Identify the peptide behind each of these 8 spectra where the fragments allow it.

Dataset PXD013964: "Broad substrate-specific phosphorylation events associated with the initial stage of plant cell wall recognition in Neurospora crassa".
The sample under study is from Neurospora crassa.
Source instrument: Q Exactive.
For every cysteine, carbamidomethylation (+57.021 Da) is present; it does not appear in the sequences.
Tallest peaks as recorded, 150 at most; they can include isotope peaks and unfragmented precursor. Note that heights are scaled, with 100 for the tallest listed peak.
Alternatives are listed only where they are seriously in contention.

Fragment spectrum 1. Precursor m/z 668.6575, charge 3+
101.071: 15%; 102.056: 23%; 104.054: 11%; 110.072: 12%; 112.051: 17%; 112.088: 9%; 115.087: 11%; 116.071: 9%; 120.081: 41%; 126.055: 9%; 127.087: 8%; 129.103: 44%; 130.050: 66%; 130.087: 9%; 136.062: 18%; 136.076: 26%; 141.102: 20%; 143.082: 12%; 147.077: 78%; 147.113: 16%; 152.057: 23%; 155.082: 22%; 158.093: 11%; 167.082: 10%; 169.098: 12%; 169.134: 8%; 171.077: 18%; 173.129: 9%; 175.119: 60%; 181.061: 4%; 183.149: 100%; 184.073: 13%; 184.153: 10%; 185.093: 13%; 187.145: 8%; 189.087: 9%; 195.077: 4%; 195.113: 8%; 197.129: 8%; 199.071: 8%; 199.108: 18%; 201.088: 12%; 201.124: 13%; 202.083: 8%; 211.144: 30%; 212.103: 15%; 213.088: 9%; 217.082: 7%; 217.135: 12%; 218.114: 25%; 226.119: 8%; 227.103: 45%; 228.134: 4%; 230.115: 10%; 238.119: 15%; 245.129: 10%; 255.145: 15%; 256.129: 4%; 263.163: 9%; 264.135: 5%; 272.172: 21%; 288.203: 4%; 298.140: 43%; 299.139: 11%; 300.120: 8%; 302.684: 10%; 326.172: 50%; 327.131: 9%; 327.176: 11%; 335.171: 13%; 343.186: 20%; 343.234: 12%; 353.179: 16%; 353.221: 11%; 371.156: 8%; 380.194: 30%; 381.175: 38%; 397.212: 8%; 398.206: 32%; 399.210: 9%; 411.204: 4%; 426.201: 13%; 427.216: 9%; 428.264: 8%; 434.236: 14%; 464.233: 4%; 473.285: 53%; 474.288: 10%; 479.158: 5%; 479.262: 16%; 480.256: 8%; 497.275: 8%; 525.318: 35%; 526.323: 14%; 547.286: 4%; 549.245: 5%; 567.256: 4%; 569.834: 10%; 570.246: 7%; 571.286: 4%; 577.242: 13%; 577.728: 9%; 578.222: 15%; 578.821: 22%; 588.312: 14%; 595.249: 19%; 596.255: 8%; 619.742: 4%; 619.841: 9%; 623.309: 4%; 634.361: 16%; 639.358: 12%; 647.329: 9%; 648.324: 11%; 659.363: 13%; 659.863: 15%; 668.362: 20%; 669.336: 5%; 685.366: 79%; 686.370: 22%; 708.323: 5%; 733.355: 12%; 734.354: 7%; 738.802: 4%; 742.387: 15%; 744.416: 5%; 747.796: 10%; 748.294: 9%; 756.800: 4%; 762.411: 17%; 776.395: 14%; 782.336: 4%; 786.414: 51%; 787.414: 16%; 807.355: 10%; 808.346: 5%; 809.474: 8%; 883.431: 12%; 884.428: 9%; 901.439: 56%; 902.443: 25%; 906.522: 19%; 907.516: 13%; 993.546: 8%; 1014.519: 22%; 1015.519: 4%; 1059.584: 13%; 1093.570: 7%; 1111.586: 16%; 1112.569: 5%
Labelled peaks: no assignments
Assignment: no reliable match

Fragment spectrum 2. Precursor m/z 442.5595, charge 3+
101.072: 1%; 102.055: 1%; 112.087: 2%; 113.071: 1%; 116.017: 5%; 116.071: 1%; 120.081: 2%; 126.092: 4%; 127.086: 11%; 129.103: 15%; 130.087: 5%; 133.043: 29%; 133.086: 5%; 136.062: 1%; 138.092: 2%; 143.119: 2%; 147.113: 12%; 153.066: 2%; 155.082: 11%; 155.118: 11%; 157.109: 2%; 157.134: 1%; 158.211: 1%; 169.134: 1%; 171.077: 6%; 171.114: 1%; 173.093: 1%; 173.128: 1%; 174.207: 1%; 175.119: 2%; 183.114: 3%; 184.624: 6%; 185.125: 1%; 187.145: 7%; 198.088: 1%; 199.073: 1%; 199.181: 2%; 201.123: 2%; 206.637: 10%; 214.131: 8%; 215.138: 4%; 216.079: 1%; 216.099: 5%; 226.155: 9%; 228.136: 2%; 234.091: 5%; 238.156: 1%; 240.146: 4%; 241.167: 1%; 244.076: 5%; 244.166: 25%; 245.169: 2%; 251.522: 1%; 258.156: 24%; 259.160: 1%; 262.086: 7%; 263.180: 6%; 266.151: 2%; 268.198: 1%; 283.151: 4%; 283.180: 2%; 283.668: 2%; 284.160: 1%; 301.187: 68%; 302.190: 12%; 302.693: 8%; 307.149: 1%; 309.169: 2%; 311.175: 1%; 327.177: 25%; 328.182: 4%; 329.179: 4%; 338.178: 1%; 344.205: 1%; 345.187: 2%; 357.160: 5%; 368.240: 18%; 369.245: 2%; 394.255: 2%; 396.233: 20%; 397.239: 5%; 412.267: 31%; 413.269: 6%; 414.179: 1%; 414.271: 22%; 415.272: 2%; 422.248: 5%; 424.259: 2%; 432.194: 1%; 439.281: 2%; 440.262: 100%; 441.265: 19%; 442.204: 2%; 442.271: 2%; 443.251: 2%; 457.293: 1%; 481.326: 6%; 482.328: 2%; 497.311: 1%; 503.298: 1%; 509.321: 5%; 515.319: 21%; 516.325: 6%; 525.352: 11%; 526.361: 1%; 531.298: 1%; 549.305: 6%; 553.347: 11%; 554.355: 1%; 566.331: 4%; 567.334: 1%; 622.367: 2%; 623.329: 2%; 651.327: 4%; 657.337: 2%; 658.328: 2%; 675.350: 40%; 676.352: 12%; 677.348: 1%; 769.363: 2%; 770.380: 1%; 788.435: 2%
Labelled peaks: 112.087 R-NH3 immonium, 127.086 internal GP-CO, 129.103 y1-H2O, 130.087 y1-NH3, 133.043 C(cam) immonium, 143.119 internal IG-CO, 147.113 y1, 155.082 internal GP, 171.114 internal IG, 187.145 internal TI-CO, 215.138 internal TI, 226.155 y2-H2O, 234.091 internal CT-CO, 240.146 b2-H2O, 244.076 internal CT-H2O, 244.166 y2, 245.169 y2 isotope, 258.156 b2, 259.160 b2 isotope, 262.086 internal CT, 283.180 y3-H2O, 284.160 y3-NH3, 301.187 y3, 302.190 y3 isotope, 327.177 b3-H3PO4, 328.182 b3-H3PO4 isotope, 338.178 y6^2, 414.271 y4, 415.272 y4 isotope, 432.194 internal CTIG, 440.262 b4-H3PO4, 441.265 b4-H3PO4 isotope, 442.271 b4-H3PO4 2nd isotope, 497.311 y5-H2O, 515.319 y5, 516.325 y5 isotope, 553.347 b5-H3PO4, 554.355 b5-H3PO4 isotope, 623.329 a5, 651.327 b5, 657.337 y6-H2O, 658.328 y6-NH3, 675.350 y6, 676.352 y6 isotope, 677.348 y6 2nd isotope, 788.435 y7
Assignment: RTS(+79.97)IICTIGPK
P(correct): 0.95
Could also be: RT(+79.97)SIICTIGPK - 0.05
The site of the modification is ambiguous.
Theoretical neutral mass: 1324.6574 Da; Matched intensity: 66%

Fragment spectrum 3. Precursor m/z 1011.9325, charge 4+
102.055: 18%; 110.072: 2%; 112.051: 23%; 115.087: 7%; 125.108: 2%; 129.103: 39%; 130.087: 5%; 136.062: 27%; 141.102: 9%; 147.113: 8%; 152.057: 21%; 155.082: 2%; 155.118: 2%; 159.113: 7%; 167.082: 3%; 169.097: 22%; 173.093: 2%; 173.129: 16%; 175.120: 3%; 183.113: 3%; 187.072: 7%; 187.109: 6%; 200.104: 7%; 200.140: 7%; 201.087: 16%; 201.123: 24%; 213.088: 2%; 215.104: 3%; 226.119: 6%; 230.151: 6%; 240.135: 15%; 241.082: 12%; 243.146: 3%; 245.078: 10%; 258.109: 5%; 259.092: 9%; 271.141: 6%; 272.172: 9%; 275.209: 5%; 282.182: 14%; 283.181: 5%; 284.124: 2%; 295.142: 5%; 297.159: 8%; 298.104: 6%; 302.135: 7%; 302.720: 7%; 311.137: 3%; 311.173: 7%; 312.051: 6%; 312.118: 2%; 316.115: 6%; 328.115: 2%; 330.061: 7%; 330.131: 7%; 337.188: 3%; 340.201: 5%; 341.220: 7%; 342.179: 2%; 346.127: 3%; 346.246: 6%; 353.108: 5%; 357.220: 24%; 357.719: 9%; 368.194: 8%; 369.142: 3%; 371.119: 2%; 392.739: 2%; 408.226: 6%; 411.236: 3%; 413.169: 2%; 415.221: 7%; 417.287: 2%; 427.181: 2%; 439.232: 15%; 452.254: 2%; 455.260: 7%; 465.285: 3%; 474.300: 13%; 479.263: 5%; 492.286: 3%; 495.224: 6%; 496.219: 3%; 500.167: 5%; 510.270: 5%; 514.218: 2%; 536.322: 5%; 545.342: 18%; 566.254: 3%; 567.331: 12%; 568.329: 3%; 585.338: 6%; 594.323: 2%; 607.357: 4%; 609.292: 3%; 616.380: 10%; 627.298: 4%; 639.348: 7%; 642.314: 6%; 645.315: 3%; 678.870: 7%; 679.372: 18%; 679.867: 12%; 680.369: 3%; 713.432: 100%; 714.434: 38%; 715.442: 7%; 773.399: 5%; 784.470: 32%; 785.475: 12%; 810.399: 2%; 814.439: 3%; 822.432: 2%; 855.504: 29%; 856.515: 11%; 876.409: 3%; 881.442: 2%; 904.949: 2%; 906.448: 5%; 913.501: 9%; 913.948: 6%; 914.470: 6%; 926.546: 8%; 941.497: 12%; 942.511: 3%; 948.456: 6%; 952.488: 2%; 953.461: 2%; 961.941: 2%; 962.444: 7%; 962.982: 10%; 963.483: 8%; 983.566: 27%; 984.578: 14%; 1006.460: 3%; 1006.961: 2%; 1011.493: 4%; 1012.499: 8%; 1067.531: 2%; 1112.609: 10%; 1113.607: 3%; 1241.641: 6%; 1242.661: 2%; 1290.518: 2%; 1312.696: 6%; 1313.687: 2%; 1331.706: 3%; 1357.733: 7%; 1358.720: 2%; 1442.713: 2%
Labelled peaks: 102.055 E immonium, 129.103 y1-H2O, 130.087 y1-NH3, 141.102 internal PA-CO, 147.113 y1, 159.113 internal SV-CO, 169.097 internal PA, 173.093 internal AE-CO, 173.129 a2, 183.113 b2-H2O, 187.072 internal DA, 187.109 internal SV, 200.104 internal GAA, 200.140 internal AK, 201.087 internal AE, 201.123 b2, 215.104 internal VD, 230.151 internal TK, 240.135 internal APA, 241.082 internal EE-H2O, 245.078 internal DE, 258.109 internal EGA, 259.092 internal EE, 271.141 internal GAAA, 275.209 y2, 282.182 b3-H2O, 283.181 b3-H2O isotope, 284.124 internal SVD-H2O, 297.159 internal PAAG, 298.104 internal DAE-H2O, 302.135 internal SVD, 311.173 internal APAA, 312.118 internal EEA-H2O, 316.115 internal DAE, 328.115 internal DET-H2O, 330.131 internal EEA, 337.188 internal PAPA, 346.127 internal DET, 346.246 y3, 357.220 y8^2, 357.719 y8^2 isotope, 368.194 internal PAAGA, 392.739 y9^2, 408.226 internal PAPAA, 415.221 b4, 417.287 y4, 439.232 internal PAAGAA, 455.260 y11-NH3^2, 474.300 y5, 479.263 internal PAPAAA, 492.286 y12^2, 545.342 y6, 616.380 y7, 627.298 b6-H2O, 645.315 b6, 713.432 y8, 714.434 y8 isotope, 715.442 y8 2nd isotope, 773.399 b7, 784.470 y9, 785.475 y9 isotope, 855.504 y10, 856.515 y10 isotope, 913.501 a9, 926.546 y11, 941.497 b9, 942.511 b9 isotope, 983.566 y12, 984.578 y12 isotope, 1006.460 y22-H3PO4^2, 1006.961 y22-H3PO4^2 isotope, 1112.609 y13, 1113.607 y13 isotope, 1241.641 y14, 1242.661 y14 isotope, 1290.518 y27-H3PO4^2, 1312.696 y15, 1313.687 y15 isotope
Assignment: LSVDETKPAPAAANGNDS(+79.97)DAES(+79.97)GDEEAEEGAAAPAAGAAKK as its M+2 isotope
P(correct): 0.70
Could also be: LSVDETKPAPAAAN(+0.98)GNDS(+79.97)DAES(+79.97)GDEEAEEGAAAPAAGAAKK as its M+1 isotope - 0.25
Either deamidation, or the instrument picked a heavier isotope.

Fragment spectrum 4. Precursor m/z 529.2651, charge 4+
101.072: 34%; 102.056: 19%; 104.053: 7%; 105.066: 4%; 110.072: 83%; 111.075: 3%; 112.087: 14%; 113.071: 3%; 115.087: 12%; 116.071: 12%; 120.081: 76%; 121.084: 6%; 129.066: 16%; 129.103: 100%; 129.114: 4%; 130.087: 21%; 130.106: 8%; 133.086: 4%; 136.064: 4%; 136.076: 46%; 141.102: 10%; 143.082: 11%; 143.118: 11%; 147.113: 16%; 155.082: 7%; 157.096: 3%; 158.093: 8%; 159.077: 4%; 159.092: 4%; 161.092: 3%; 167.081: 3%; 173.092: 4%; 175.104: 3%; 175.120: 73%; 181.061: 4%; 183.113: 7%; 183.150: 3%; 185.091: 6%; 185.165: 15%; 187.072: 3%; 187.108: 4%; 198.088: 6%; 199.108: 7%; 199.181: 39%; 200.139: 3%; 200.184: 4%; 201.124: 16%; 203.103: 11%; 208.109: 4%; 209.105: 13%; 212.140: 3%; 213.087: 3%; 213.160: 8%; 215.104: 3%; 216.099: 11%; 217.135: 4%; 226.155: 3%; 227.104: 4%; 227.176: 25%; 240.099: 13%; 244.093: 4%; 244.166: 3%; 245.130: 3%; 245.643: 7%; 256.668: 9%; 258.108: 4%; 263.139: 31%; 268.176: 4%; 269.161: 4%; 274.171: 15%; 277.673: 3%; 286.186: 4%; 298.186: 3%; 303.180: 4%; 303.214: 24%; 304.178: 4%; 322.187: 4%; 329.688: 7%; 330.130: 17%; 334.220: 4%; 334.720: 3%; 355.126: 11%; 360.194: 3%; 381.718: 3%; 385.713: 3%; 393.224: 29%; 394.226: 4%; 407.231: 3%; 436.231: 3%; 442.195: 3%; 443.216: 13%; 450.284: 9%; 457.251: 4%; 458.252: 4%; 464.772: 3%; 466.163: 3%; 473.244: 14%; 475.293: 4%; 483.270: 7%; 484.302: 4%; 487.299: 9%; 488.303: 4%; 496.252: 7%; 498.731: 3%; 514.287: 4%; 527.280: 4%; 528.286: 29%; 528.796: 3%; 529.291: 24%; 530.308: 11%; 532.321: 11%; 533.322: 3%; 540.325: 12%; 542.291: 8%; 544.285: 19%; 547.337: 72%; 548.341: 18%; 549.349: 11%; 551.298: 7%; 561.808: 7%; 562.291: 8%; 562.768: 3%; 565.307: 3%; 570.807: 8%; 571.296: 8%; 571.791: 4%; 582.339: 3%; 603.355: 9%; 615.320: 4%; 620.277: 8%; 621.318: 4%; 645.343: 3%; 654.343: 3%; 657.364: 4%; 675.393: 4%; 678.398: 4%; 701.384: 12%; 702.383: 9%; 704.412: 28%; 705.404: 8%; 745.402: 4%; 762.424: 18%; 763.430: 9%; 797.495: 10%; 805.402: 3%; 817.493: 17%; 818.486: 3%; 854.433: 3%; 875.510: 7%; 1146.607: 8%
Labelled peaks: 101.072 Q immonium, 102.056 E immonium, 112.087 R-NH3 immonium, 120.081 F immonium, 121.084 F immonium isotope, 129.114 R immonium, 158.093 y1-NH3, 175.120 y1, 183.113 y4^3, 217.135 y3-NH3^2, 268.176 b2-NH3, 274.171 y4^2, 286.186 y2-NH3, 303.214 y2, 329.688 y5-NH3^2, 381.718 y6^2, 385.713 b7-H3PO4^2, 450.284 y3, 498.731 b8^2, 540.325 b5-H2O, 547.337 y4, 548.341 y4 isotope, 549.349 y4 2nd isotope, 551.298 y9-NH3^2, 562.768 b9^2, 615.320 y10-NH3^2, 620.277 b10^2, 675.393 y5, 745.402 y6-NH3, 762.424 y6, 763.430 y6 isotope, 875.510 y7
Assignment: KRSSVT(+79.97)EQQDLSQPFKR
P(correct): 0.35
Could also be: KRSS(+79.97)VTEQQDLSQPFKR - 0.30; KRS(+79.97)SVTEQQDLSQPFKR - 0.25
The site of the modification is ambiguous.

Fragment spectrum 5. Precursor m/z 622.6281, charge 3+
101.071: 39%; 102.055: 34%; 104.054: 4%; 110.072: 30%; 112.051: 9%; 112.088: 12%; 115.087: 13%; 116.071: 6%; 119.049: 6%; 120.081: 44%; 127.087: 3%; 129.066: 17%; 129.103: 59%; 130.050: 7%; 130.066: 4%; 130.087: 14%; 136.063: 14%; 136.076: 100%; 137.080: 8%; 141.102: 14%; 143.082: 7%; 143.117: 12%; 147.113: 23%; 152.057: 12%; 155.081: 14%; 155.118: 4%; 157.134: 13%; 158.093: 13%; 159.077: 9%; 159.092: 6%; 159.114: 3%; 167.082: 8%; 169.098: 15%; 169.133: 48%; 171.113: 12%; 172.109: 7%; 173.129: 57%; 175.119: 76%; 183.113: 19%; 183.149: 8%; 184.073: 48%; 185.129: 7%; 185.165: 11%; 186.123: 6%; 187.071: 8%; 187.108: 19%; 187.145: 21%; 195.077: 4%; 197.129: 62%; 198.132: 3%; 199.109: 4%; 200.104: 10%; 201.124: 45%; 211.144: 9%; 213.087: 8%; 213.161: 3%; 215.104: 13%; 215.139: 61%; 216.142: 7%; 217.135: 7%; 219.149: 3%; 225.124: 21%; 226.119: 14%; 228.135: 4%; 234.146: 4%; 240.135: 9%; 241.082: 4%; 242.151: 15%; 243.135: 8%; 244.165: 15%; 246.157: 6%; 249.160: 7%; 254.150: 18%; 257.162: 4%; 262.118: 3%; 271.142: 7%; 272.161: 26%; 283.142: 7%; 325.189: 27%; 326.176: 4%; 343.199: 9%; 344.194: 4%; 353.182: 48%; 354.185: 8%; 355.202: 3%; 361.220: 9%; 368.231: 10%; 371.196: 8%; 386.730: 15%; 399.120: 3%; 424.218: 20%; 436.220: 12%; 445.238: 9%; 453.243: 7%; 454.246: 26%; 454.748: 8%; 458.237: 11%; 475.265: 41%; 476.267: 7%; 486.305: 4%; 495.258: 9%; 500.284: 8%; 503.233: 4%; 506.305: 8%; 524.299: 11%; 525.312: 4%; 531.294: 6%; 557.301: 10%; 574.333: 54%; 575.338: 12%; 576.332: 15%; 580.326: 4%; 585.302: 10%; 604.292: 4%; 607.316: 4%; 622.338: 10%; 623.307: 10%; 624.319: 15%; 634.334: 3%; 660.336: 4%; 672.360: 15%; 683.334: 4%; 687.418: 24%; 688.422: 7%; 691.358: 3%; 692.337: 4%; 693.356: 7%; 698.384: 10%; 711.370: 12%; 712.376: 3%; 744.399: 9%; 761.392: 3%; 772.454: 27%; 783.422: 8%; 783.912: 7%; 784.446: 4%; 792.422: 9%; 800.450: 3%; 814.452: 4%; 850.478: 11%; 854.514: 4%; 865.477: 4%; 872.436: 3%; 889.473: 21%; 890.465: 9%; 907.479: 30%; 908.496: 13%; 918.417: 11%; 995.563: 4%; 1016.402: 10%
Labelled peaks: 102.055 E immonium, 112.088 R-NH3 immonium, 136.076 Y immonium, 137.080 Y immonium isotope, 158.093 y1-NH3, 169.098 b2-NH3, 172.109 y3-H2O^2, 175.119 y1, 184.073 b3^2, 186.123 b2, 257.162 y2-NH3, 344.194 y3-NH3, 361.220 y3, 368.231 b4-H3PO4, 458.237 y4-NH3, 475.265 y4, 476.267 y4 isotope, 531.294 b5-H3PO4, 557.301 y5-NH3, 574.333 y5, 575.338 y5 isotope, 660.336 b6-H3PO4, 687.418 y6, 688.422 y6 isotope, 850.478 y7, 918.417 b8-H3PO4, 1016.402 b8
Assignment: KGT(+79.97)VYEEEYLVNSVR
P(correct): 0.95
Theoretical neutral mass: 1864.8608 Da; Matched intensity: 26%

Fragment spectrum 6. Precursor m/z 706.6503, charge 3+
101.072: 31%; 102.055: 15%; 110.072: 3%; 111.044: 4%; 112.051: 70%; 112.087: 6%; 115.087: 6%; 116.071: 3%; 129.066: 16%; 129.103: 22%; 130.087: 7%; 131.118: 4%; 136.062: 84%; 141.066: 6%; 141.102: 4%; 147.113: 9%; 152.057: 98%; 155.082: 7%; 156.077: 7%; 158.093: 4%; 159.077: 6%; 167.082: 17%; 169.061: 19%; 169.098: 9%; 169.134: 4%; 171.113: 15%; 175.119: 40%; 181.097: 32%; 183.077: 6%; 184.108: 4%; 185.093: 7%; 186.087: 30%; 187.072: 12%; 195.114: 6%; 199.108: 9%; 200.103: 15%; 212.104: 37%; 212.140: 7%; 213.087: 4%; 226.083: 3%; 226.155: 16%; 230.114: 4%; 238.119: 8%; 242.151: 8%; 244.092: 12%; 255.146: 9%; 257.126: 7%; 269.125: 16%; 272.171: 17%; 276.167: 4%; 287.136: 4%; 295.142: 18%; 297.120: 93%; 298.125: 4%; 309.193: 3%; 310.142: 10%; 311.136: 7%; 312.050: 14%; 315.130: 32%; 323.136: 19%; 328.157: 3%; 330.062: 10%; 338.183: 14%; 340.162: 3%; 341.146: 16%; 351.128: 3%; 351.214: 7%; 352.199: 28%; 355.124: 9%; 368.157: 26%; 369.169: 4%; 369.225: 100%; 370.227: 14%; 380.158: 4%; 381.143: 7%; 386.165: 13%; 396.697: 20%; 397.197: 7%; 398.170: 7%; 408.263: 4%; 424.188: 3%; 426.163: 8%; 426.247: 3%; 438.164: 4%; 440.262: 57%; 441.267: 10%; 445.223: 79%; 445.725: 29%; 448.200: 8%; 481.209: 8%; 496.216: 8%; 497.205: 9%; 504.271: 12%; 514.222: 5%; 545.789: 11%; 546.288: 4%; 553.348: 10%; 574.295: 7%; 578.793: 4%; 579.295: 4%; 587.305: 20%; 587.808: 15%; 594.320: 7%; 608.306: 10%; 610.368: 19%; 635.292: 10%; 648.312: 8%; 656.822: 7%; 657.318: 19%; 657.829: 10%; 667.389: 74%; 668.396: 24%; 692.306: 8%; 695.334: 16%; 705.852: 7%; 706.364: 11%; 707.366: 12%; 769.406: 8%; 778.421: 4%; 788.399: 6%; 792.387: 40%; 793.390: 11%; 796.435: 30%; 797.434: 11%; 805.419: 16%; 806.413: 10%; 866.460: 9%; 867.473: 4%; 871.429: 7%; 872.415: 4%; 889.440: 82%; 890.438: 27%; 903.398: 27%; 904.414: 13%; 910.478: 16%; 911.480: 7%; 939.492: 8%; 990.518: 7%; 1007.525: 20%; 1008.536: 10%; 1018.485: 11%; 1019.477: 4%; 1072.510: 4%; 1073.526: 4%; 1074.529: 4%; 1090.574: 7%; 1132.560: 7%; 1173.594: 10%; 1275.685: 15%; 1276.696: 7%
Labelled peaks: no assignments
Assignment: none found

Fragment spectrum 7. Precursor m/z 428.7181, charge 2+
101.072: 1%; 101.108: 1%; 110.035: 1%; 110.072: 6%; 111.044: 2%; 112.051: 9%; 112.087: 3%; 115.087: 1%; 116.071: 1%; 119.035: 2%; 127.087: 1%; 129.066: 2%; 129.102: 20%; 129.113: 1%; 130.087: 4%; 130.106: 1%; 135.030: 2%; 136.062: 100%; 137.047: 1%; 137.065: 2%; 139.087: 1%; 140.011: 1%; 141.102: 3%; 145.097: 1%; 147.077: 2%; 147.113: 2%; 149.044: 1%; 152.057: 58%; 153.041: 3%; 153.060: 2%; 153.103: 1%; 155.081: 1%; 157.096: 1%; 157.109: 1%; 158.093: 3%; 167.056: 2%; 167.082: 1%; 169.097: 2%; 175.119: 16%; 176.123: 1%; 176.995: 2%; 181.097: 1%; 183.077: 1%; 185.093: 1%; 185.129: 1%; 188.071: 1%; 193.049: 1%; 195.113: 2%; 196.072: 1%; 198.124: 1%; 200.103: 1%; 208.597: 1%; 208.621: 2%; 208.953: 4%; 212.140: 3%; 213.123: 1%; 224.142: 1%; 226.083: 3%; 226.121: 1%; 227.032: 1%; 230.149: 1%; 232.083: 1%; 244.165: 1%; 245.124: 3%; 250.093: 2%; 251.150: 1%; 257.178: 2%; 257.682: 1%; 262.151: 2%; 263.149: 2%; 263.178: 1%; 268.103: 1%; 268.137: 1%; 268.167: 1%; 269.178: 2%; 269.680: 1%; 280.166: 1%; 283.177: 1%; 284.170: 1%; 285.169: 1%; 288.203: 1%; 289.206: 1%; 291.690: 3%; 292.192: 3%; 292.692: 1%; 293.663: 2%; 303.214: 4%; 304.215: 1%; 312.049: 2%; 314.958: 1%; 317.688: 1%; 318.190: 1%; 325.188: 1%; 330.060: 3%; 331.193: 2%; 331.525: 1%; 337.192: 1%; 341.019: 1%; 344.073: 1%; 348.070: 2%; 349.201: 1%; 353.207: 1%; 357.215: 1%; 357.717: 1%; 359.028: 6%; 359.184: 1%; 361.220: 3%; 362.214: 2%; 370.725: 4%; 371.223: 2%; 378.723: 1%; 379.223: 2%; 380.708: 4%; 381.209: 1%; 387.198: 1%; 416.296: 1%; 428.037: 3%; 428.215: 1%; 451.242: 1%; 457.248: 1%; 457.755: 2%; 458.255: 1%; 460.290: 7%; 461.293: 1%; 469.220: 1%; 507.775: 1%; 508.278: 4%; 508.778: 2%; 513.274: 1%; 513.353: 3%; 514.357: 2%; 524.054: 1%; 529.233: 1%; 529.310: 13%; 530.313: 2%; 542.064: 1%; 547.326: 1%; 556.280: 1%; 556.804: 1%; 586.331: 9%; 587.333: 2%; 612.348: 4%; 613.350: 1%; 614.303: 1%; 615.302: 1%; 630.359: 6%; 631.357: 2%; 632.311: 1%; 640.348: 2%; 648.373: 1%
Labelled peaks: 101.108 a1, 112.087 R-NH3 immonium, 129.113 R immonium, 157.109 y1-H2O, 158.093 y1-NH3, 175.119 y1, 176.123 y1 isotope, 212.140 b2-H2O, 213.123 b2-NH3, 230.149 b2, 245.124 y2-NH3, 262.151 y2, 361.220 y3, 460.290 y4, 461.293 y4 isotope, 529.310 y5-H3PO4, 530.313 y5-H3PO4 isotope, 630.359 y6-H3PO4, 631.357 y6-H3PO4 isotope
Assignment: KTS(+79.97)VVSR
P(correct): 0.85
Could also be: KT(+79.97)SVVSR - 0.10
The site of the modification is ambiguous.
Theoretical neutral mass: 855.4215 Da; Matched intensity: 16%

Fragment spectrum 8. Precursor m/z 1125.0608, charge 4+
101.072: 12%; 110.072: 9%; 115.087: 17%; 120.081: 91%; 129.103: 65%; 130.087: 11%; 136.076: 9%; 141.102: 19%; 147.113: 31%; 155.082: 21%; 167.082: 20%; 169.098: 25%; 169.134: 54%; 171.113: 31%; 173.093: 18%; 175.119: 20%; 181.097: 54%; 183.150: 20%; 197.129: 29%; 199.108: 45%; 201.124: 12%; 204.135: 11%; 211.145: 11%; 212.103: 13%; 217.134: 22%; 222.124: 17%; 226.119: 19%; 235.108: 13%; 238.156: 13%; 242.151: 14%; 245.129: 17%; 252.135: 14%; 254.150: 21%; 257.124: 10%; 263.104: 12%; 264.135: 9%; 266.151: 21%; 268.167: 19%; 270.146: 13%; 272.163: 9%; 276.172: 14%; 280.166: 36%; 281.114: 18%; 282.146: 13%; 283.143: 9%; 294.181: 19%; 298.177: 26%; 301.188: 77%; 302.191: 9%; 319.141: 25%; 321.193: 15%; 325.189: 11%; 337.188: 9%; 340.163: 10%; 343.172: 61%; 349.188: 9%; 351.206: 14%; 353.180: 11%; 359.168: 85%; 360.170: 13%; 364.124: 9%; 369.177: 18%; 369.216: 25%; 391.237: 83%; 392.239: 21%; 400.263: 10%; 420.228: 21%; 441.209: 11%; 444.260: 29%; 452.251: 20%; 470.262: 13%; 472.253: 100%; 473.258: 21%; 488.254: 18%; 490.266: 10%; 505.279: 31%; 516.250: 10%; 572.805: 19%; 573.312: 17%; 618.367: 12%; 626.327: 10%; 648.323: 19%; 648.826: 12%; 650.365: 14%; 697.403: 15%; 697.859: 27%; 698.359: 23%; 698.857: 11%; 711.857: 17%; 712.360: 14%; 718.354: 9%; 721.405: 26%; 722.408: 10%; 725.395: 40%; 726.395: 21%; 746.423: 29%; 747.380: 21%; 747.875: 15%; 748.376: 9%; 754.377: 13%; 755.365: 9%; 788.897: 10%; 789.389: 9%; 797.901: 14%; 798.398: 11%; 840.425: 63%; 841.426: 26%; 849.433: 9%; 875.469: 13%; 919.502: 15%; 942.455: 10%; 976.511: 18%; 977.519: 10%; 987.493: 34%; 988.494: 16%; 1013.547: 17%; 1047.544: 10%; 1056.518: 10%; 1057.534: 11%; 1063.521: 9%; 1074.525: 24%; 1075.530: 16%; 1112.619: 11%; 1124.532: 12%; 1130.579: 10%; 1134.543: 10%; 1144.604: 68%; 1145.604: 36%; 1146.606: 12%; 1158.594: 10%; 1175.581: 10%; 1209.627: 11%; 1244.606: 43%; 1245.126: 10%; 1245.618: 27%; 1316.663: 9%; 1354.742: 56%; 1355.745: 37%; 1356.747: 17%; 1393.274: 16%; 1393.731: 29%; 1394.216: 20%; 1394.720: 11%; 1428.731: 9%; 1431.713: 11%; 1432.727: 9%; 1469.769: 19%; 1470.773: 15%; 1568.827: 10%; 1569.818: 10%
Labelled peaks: no assignments
Assignment: unknown